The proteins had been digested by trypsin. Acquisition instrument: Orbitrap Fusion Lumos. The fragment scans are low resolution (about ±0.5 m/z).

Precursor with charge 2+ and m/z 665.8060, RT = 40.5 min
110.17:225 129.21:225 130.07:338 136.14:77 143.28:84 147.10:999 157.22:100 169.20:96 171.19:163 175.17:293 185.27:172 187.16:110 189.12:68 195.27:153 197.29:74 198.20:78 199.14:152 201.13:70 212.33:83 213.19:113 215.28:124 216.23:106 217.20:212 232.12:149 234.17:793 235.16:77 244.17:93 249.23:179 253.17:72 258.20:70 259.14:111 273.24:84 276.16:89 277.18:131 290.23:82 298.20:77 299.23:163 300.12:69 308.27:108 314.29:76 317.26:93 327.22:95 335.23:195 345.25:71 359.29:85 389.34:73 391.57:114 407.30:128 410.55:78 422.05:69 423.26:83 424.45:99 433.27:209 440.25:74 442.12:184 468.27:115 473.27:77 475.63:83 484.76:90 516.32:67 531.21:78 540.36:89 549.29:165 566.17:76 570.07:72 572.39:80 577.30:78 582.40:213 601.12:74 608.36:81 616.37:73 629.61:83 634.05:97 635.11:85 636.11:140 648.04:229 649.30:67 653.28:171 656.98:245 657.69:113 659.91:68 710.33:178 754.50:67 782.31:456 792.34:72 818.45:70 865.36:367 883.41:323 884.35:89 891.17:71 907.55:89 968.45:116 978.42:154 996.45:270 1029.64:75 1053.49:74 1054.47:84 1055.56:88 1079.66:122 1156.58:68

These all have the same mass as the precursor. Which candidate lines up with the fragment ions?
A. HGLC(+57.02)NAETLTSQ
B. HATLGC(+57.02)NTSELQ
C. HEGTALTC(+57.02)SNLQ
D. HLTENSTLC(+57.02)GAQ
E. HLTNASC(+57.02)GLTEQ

A, HGLC(+57.02)NAETLTSQ. Compare the matched b and y ions: 15 for A, 5 for B, 2 for C, 2 for D and 4 for E.

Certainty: 99%
Marked peaks: 130.07 = y1-NH3, 147.10 = y1, 234.17 = y2, 290.23 = b3-H2O, 308.27 = b3, 335.23 = y3, 440.25 = a4, 468.27 = b4, 531.21 = y5-H2O, 549.29 = y5, 582.40 = b5, 653.28 = b6, 656.98 = prec-H2O 2+, 782.31 = b7, 865.36 = b8-H2O, 883.41 = b8, 884.35 = b8 isotope, 968.45 = a9, 978.42 = b9-H2O, 996.45 = b9, 1156.58 = a11